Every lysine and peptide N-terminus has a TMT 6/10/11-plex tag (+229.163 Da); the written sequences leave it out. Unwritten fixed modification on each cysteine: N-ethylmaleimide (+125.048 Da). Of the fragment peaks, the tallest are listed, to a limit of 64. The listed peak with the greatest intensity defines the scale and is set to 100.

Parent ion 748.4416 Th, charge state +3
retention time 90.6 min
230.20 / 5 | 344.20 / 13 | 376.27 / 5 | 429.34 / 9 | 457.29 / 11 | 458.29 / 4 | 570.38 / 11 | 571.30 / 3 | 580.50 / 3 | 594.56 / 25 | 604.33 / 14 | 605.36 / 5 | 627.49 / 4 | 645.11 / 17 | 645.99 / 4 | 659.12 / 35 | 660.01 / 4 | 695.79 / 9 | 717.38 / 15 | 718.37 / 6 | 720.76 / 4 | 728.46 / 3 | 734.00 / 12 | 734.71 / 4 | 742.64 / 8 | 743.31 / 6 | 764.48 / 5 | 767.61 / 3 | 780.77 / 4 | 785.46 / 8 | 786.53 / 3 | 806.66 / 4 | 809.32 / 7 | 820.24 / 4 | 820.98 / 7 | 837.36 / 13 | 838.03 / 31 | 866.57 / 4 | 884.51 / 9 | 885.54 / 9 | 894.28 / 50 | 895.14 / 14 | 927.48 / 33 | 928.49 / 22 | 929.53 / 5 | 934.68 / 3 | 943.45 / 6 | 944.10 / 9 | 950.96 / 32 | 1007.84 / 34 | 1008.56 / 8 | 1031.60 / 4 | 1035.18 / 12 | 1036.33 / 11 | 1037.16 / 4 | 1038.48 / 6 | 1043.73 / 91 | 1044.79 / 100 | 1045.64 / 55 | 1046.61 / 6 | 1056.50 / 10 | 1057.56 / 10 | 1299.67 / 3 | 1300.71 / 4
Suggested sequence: NILGGTVFREPIICK
Chance of being right: 0.99
Not ruled out: -
Mods: only the fixed ones
Molecular formula: C97[13C]8H173N23[15N]2O26S
Precursor error: +5.2 ppm
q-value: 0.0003
Species: Mus musculus
Neutral mass: 2242.303 Da
Residues whose order the peaks leave open: G5-T6, P11-I12
Identified fragments: {"y1 +K": 376.27, "y2 +C": 604.33, "y3 +I": 717.38, "y5 +PI": 927.48, "y6 +E": 1056.50, "y12(2+)": 837.36, "y13(2+) +L": 894.28, "y14(2+) +I": 950.96, "b1 +N": 344.20, "b2 +I": 457.29, "b3 +L": 570.38, "b4 +G": 627.49, "b6 +GT": 785.46, "b7 +V": 884.51, "b8 +F": 1031.60, "b9(2+) +R": 594.56, "b10(2+) +E": 659.12, "b14(2+)": 934.68, "y6-H2O": 1038.48, "b7-H2O": 866.57, "b10-NH3": 1299.67, "a2": 429.34, "b2 M+1": 458.29, "b3 M+1": 571.30, "y2 M+1": 605.36, "y3 M+1": 718.37, "b6 M+1": 786.53, "y5 M+1": 928.49}

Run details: This sample is of Mus musculus origin. The digest was prepared with trypsin. Mass spectrometer LTQ Orbitrap Velos, fragmentation CID. Fragment tolerance: 0.5 m/z.